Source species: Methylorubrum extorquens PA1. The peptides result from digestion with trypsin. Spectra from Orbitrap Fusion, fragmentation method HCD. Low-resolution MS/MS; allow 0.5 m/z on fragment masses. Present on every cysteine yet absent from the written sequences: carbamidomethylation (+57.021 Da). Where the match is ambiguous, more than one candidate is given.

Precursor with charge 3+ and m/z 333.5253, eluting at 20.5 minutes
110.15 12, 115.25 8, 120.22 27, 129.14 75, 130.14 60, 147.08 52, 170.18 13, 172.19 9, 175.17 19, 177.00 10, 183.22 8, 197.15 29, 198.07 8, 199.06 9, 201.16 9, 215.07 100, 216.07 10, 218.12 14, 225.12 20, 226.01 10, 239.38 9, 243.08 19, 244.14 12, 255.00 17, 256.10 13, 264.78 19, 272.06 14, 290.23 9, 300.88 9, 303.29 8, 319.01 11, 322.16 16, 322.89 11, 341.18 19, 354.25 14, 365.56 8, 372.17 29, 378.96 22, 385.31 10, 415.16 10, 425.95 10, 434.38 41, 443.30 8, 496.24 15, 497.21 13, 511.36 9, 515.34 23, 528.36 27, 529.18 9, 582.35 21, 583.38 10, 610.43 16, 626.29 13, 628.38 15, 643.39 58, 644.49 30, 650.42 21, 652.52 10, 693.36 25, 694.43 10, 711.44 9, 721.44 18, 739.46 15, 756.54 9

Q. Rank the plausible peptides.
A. IEIDRPGAK (confident, 99%)

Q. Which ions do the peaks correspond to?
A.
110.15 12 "?", 115.25 8 "?", 120.22 27 "?", 129.14 75 "y1-H2O+", 130.14 60 "?", 147.08 52 "y1+", 170.18 13 "?", 172.19 9 "?", 175.17 19 "?", 177.00 10 "?", 183.22 8 "?", 197.15 29 "?", 198.07 8 "?", 199.06 9 "?", 201.16 9 "?", 215.07 100 "a2+", 216.07 10 "?", 218.12 14 "y2+", 225.12 20 "b2-H2O+", 226.01 10 "?", 239.38 9 "?", 243.08 19 "b2+", 244.14 12 "?", 255.00 17 "?", 256.10 13 "?", 264.78 19 "y5++", 272.06 14 "?", 290.23 9 "?", 300.88 9 "?", 303.29 8 "?", 319.01 11 "?", 322.16 16 "y6++", 322.89 11 "?", 341.18 19 "?", 354.25 14 "?", 365.56 8 "?", 372.17 29 "y4+", 378.96 22 "y7++", 385.31 10 "?", 415.16 10 "?", 425.95 10 "?", 434.38 41 "y8-H2O++", 443.30 8 "y8++", 496.24 15 "?", 497.21 13 "?", 511.36 9 "?", 515.34 23 "?", 528.36 27 "y5+", 529.18 9 "y5+ isotope", 582.35 21 "?", 583.38 10 "?", 610.43 16 "?", 626.29 13 "?", 628.38 15 "?", 643.39 58 "y6+", 644.49 30 "y6+ isotope", 650.42 21 "?", 652.52 10 "?", 693.36 25 "?", 694.43 10 "?", 711.44 9 "?", 721.44 18 "?", 739.46 15 "?", 756.54 9 "?"

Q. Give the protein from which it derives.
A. ABC transporter, ATPase putative sulfate/thiosulfate transporter (cysA, A0A1P8QKU1), residues 310 to 318 (not unique: other genes encoding it, 1).

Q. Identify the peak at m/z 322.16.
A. For m/z 322.16, the assignment is y6++: the last 6 residues (DRPGAK), charge 2+.

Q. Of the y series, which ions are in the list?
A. y1, y2, y4, y5, y6, y7 and y8.